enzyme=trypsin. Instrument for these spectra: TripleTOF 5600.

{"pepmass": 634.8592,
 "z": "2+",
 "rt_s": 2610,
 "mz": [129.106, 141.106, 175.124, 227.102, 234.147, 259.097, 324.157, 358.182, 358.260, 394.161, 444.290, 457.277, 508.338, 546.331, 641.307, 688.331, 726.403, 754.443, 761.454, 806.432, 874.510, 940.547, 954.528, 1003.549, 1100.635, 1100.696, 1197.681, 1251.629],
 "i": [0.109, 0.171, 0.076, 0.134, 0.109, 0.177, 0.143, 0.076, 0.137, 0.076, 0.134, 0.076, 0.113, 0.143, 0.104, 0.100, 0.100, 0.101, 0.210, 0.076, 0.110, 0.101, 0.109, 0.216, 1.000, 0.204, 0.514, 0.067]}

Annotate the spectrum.
y1-H2O	129.11
a2	141.11
PE internal	227.10
y2	234.15
PPE internal	324.16
y7	761.45
y8	874.51
y9	1003.55
y10	1100.64
y11	1197.68

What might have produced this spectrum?
APPELVDSILSK
Probability: 0.99